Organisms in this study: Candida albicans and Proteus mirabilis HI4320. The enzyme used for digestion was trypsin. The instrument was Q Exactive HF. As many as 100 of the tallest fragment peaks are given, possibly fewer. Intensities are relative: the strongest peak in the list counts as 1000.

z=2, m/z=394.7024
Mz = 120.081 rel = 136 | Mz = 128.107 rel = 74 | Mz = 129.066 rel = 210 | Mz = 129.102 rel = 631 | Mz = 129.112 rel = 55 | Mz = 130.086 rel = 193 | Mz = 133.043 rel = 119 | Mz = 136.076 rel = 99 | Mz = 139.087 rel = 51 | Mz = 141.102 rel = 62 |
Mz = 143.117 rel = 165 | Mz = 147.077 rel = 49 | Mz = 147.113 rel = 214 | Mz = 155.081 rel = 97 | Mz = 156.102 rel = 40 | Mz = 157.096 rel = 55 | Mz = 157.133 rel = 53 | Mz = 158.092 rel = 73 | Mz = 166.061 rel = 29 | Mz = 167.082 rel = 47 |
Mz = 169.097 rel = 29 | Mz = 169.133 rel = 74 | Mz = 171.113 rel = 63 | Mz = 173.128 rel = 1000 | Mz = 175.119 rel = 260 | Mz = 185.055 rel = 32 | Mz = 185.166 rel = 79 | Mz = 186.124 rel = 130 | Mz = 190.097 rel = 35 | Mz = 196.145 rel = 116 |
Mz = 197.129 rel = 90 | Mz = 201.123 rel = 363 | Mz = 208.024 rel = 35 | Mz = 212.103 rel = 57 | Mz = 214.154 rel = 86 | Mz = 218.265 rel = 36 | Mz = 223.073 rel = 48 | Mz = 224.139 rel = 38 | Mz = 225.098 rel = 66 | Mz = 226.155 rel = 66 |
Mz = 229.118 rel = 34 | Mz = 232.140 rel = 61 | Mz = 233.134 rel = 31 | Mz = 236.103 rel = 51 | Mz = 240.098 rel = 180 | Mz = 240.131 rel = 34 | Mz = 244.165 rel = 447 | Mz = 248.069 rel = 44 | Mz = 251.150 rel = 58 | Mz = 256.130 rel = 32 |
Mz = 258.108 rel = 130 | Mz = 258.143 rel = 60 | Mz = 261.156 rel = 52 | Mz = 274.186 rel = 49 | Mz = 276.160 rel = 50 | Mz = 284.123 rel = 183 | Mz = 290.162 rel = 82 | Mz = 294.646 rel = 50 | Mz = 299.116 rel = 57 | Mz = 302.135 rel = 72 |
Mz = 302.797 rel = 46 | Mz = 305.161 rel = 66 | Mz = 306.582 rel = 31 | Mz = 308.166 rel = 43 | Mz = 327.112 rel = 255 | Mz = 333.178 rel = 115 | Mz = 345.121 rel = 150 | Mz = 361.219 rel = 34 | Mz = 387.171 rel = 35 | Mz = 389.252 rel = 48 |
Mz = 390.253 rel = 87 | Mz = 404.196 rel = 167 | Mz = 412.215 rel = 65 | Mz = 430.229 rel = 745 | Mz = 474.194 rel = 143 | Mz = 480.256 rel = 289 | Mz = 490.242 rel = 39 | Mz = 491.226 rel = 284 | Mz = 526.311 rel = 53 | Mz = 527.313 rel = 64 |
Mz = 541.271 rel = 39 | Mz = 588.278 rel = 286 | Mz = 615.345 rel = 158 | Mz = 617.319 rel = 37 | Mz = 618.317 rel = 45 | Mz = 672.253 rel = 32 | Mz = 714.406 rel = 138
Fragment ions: {"y1-H2O+": 129.10, "y1-NH3+": 130.09, "Imm-C(cam)": 133.04, "y1+": 147.11, "a2+": 173.13, "b2+": 201.12, "y2-H2O+": 226.16, "y2+": 244.17, "y5++": 294.65, "PSC[Carbamidomethyl]-H2O internal": 327.11, "PSC[Carbamidomethyl] internal": 345.12, "y3-NH3+": 387.17, "y3+": 404.20, "y4+": 491.23, "y5+": 588.28}
Hits: {"SLPSC[Carbamidomethyl]PK": 0.98}
Modifications: carbamidomethylation on C5; Molecular formula: C33H57N9O11S; Monoisotopic mass: 787.3898 Da; Intensity explained: 41%; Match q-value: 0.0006; Organism: Proteus mirabilis; Neutral mass: 787.390 Da; Order not fixed by the main ion series: S1-L2